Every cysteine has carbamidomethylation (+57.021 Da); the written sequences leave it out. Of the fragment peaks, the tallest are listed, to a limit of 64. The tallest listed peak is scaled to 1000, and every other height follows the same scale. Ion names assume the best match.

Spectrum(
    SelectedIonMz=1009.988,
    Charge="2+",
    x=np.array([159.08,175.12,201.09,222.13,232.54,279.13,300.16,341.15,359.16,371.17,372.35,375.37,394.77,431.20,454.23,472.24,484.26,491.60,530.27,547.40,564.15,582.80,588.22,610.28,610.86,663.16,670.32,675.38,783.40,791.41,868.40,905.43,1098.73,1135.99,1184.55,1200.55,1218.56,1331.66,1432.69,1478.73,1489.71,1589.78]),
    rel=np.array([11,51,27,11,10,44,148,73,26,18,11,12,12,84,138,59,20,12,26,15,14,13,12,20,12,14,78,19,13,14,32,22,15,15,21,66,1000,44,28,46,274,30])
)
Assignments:
- y(1), 175.12
- y(6), 675.38
- y(8), 905.43
- y(11), 1218.56
- y(12), 1331.66
- y(13), 1432.69
- y(14), 1489.71
- b(2), 201.09
- b(3), 300.16
- b(4), 431.20
- b(5), 530.27
- y(11)-H2O, 1200.55
- b(7)-H2O, 670.32
- b(8)-H2O, 783.40
- internal GT, 159.08
Proposed sequence: EAVMVGTIPTDDDQATTVR (0.99)
Modified residues: none
Molecular formula: C83H139N23O33S
Monoisotopic mass: 2017.9626 Da
Share of listed intensity explained: 72%
From protein: Biorientation of chromosomes in cell division protein 1-like 1 (Bod1l, E9Q6J5)
Protein positions: 2257-2275
Organism: Mus musculus
Order not shown by the fragments: E1-A2, P9-D11, Q14-V18

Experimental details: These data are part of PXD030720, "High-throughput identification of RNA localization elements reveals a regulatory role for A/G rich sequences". The origin of the sample is Mus musculus. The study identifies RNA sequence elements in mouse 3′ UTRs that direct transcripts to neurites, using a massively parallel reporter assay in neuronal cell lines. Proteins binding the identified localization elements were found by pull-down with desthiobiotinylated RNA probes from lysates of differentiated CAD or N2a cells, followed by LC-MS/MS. Conditions of this sample: material: RNA pull-down eluate from differentiated neuronal cell lysate; extract: desthiobiotinylated RNA affinity purification. The proteins had been digested by trypsin. The data come from Q Exactive HF. The software merged each recognised isotope cluster into one peak at charge 1.